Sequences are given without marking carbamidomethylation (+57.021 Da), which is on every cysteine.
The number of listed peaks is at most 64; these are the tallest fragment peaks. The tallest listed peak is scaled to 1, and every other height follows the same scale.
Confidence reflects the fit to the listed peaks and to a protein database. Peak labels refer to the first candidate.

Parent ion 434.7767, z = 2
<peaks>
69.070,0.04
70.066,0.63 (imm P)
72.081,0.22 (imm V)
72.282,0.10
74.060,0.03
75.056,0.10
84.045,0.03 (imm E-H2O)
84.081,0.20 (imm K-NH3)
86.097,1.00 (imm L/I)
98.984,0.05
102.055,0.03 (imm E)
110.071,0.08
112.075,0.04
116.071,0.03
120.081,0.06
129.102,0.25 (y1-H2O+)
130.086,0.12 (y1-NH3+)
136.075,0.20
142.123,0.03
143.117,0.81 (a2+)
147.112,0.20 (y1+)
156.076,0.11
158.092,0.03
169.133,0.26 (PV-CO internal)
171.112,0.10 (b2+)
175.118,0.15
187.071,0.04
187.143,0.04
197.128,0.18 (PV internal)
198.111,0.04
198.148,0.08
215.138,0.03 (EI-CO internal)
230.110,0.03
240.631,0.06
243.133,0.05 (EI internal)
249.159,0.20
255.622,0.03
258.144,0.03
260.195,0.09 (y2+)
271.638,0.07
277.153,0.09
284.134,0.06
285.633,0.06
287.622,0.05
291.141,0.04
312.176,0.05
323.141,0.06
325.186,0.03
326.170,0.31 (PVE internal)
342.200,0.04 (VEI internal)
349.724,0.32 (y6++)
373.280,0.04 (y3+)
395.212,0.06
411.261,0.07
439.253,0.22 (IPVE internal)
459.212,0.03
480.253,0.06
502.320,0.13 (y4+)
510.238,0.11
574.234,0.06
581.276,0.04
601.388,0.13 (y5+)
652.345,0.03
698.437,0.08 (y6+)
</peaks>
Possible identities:
  GIPVEIIK	0.99
Elemental formula: C41H73N9O11
Calculated mass: 867.5430 Da
Error: -4.7 ppm
Intensity explained: 68%
Source protein: ATP phosphoribosyltransferase (hisG, A0A0K2G8S0)
Organism: Nitrospira moscoviensis
Residues the ladder does not order: G1-I2

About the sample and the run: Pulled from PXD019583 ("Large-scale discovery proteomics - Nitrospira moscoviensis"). Species: Nitrospira moscoviensis. Experimental condition: run type: fraction series; strain: M-1; genome: NZ_CP011801.1; material: cells; medium: NOB mineral salts medium with nitrite; setting: membrane bioreactor, steady state; extract: soluble protein fraction, high pH reversed-phase fractionated; fraction: high pH fraction 4. Cleaved with trypsin. The mass spectrometer used for acquisition was Q Exactive.